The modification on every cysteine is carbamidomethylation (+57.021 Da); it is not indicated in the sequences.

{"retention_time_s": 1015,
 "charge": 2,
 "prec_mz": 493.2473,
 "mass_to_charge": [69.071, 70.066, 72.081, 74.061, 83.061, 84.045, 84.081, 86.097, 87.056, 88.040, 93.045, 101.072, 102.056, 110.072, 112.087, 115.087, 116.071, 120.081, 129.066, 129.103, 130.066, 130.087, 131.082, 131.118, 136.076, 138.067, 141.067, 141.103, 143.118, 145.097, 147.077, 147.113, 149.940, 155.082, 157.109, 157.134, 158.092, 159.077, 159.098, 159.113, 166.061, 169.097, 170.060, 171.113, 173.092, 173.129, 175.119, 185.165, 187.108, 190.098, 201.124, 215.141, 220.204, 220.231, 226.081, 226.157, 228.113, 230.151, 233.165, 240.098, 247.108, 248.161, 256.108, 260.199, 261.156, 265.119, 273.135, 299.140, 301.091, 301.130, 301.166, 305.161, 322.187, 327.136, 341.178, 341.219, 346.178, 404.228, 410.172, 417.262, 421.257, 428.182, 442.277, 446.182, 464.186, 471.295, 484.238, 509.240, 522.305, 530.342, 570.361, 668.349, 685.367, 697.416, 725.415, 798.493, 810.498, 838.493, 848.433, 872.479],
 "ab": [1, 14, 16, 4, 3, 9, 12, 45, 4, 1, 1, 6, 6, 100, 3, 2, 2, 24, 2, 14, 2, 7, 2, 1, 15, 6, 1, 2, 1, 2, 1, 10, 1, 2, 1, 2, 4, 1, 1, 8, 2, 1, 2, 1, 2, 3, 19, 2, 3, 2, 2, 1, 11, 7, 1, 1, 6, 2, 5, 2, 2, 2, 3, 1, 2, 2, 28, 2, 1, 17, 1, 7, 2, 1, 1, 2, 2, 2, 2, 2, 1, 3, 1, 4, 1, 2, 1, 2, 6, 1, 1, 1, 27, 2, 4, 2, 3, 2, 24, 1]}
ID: HYYTVFR (prob. 99%)
Chemical formula: C48H64N12O11
Theoretical neutral mass: 984.4818 Da
Mass error: -1.7 ppm
Explained intensity: 55%
Bonds covered: 6 of 6
Protein match: Aspartic protease 3 (ASP3, Q6J6C2)
Residues whose order the peaks leave open: none
Labelled peaks: 72.081 Imm-V; 74.061 Imm-T; 110.072 Imm-H; 112.087 Imm-R-NH3; 120.081 Imm-F; 136.076 Imm-Y; 157.109 y1-H2O; 158.092 y1-NH3; 173.129 int(TV-CO); 175.119 y1; 201.124 int(TV); 247.108 int(YT-H2O); 265.119 int(YT); 273.135 a2; 299.140 int(YY-CO); 301.130 b2; 305.161 y2-NH3; 322.187 y2; 327.136 int(YY); 404.228 y3-NH3; 410.172 int(YYT-H2O); 421.257 y3; 428.182 int(YYT); 446.182 b3-H2O; 484.238 precursor-H2O++; 522.305 y4; 685.367 y5; 848.433 y6

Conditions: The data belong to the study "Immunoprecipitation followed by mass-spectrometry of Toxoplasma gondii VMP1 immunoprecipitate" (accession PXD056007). Material from Toxoplasma gondii RH was analysed. Conditions of this sample: strain: RH TIR1; material: tachyzoites grown in human foreskin fibroblasts; genotype: VMP1 auxin-inducible degron, HA-tagged; treatment: no auxin (IAA); time: 48 h post-infection; extract: anti-HA immunoprecipitate. Proteolysis was carried out with trypsin. Instrument: Q Exactive HF (fragmentation by HCD).